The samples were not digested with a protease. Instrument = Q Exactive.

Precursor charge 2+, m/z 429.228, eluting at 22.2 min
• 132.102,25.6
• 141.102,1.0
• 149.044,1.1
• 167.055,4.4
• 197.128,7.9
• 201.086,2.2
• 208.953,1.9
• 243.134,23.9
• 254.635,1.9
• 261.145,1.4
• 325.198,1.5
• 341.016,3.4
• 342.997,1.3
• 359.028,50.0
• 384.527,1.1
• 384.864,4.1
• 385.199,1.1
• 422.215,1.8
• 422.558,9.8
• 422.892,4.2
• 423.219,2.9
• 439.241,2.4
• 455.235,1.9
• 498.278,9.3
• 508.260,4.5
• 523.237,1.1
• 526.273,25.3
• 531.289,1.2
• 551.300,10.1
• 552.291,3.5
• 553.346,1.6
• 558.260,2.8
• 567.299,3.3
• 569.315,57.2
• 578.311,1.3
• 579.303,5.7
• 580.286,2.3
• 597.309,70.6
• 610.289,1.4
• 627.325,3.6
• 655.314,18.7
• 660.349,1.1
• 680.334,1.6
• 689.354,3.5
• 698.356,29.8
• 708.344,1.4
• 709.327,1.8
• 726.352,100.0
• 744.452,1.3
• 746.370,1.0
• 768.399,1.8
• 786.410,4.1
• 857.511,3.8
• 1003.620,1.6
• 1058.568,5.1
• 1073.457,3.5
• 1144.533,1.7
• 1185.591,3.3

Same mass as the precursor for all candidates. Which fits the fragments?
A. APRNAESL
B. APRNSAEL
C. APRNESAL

Chosen: B (APRNSAEL).

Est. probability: 99%
Fragment matches: 132.102 y(1), 141.102 a(2), 201.086 internal AE, 243.134 y(2)-H2O, 254.635 b(5)-H2O^2, 261.145 y(2), 325.198 b(3), 385.199 y(7)-NH3^2, 422.215 b(4)-NH3, 439.241 b(4), 455.235 internal PRNS, 498.278 a(5), 508.260 b(5)-H2O, 526.273 b(5), 569.315 a(6), 579.303 b(6)-H2O, 580.286 b(6)-NH3, 597.309 b(6), 655.314 internal PRNSAE, 689.354 y(6), 698.356 a(7), 708.344 b(7)-H2O, 709.327 b(7)-NH3, 726.352 b(7), 768.399 y(7)-H2O, 786.410 y(7)